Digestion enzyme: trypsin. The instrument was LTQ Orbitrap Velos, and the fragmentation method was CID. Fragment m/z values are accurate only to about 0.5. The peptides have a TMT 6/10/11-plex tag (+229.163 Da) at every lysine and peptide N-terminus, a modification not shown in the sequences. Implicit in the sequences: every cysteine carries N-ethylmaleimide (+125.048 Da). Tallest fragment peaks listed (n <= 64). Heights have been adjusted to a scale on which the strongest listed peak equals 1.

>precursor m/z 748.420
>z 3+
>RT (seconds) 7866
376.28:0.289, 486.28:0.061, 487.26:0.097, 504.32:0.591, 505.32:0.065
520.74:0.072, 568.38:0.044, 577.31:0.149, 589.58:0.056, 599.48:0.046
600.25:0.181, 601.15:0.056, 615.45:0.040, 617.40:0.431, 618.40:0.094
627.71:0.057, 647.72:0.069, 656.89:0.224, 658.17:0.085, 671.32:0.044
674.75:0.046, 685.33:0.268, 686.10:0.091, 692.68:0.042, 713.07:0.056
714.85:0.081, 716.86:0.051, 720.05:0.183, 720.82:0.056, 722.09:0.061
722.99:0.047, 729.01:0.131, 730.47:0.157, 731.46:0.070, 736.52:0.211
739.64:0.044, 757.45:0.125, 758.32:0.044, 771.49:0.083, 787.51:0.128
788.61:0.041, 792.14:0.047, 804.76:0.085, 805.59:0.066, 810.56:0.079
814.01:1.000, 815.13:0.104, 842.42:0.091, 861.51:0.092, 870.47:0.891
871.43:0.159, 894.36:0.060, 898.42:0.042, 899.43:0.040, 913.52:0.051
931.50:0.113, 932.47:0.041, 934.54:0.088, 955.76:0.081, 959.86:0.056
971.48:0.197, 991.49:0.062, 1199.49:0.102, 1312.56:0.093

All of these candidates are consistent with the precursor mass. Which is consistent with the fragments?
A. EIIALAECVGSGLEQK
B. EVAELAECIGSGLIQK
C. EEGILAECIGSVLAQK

B, which is EVAELAECIGSGLIQK. Count the b and y ions that match: 3 for A, 13 for B and 11 for C.

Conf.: very high, 99%
Assignments: 376.28 is y1; 487.26 is y2-NH3; 504.32 is y2; 505.32 is y2 13C; 599.48 is y3-H2O; 600.25 is b8^2+; 617.40 is y3; 618.40 is y3 13C; 656.89 is b9^2+; 685.33 is b10^2+; 720.05 is b11-H2O^2+; 729.01 is b11^2+; 730.47 is y4; 731.46 is y4 13C; 757.45 is b12^2+; 771.49 is b5; 787.51 is y5; 788.61 is y5 13C; 814.01 is b13^2+; 842.42 is b6; 861.51 is b14-H2O^2+; 870.47 is b14^2+; 913.52 is y7-H2O; 931.50 is y7; 932.47 is y7 13C; 971.48 is b7; 1199.49 is b8; 1312.56 is b9